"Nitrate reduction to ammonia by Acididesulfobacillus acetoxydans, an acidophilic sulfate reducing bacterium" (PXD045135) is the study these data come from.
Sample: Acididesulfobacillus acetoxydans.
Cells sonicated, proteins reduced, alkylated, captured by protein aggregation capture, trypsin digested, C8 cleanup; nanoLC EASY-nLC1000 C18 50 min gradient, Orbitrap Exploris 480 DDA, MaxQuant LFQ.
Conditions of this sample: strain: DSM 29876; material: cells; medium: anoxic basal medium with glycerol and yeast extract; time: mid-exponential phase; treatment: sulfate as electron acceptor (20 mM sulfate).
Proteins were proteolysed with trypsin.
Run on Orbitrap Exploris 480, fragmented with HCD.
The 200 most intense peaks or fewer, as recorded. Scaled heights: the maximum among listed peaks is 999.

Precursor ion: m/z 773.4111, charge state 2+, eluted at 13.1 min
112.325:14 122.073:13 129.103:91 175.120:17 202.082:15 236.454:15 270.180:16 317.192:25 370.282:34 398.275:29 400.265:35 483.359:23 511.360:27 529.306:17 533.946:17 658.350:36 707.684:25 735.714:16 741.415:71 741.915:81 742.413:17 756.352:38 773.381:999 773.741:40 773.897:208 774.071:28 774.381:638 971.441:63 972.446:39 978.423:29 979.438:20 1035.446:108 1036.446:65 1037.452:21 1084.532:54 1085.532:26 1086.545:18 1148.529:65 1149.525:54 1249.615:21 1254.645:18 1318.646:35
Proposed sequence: KVAVIGGGDVAM[+15.9949]DAAR
Certainty: fairly confident, 90%
Mods: oxidation on M12
Elemental formula: C64H112N20O22S
Calculated monoisotopic mass: 1544.7981 Da
Precursor mass error: +6.2 ppm
Explained intensity: 19%
Backbone bonds with an ion: 6 of 15
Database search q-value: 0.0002
Source protein: Dihydroprymidine dehydrogenase domain II, 4Fe-4S cluster (DEACI_4127, A0A8S0WRH5)
Residues: 382-397
Taxon: Acididesulfobacillus acetoxydans
Measured neutral mass: 1544.808 Da
Residues the ladder does not order: K1-V2, A3-V4, G7-D13
Annotated peaks: 1035.446: y(11) | 1036.446: y(11) iso1 | 1148.529: y(12) | 1149.525: y(12) iso1 | 1084.532: y(12)-CH4SO | 1318.646: y(14) | 370.282: a(4) | 398.275: b(4) | 978.423: y(10) | 511.360: b(5) | 1085.532: y(12)-CH4SO iso1 | 317.192: y(3) | 1037.452: y(11) iso2 | 1254.645: y(14)-CH4SO | 175.120: y(1) | 270.180: internal VAV